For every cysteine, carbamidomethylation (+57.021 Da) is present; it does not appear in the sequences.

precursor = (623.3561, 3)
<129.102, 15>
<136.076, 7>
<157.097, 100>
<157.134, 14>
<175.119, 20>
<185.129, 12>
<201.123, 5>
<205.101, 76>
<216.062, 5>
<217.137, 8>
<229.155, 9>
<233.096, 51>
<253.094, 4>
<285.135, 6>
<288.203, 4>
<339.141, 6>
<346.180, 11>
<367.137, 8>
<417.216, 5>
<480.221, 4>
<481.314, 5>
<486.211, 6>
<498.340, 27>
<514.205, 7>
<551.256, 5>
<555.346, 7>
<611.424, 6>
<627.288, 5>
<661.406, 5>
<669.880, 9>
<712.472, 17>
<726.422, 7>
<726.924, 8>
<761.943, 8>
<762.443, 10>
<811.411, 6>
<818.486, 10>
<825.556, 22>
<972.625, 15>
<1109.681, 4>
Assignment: TMLALGGDHFITLPILR (99%)
Molecular formula: C86H142N22O22S | Calculated mass: 1867.0390 Da | Explained intensity: 66% | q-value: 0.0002 | From protein: Agmatinase (speB, A0A191W8A9) | Residues: 118-134 | Species: Vibrio anguillarum | Observed mass: 1867.046 Da | Stretches of unproven order: T1-M2, G6-D8, P14-I15
Fragment assignments:
<129.102, 15> ?
<136.076, 7> ?
<157.097, 100> ?
<157.134, 14> int. LA-CO
<175.119, 20> y1
<185.129, 12> int. LA
<201.123, 5> ?
<205.101, 76> a2
<216.062, 5> ?
<217.137, 8> ?
<229.155, 9> ?
<233.096, 51> b2
<253.094, 4> int. DH
<285.135, 6> int. HF
<288.203, 4> y2
<339.141, 6> ?
<346.180, 11> b3
<367.137, 8> int. GGDH
<417.216, 5> b4
<480.221, 4> ?
<481.314, 5> y4-NH3
<486.211, 6> ?
<498.340, 27> y4
<514.205, 7> ?
<551.256, 5> ?
<555.346, 7> y9++
<611.424, 6> y5
<627.288, 5> ?
<661.406, 5> ?
<669.880, 9> y12++
<712.472, 17> y6
<726.422, 7> y13++
<726.924, 8> y13++ 13C
<761.943, 8> y14++
<762.443, 10> y14++ 13C
<811.411, 6> ?
<818.486, 10> y15++
<825.556, 22> y7
<972.625, 15> y8
<1109.681, 4> y9

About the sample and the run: Sample origin: Vibrio anguillarum. For digestion, trypsin was used. MS instrument: Q Exactive | fragmentation: HCD.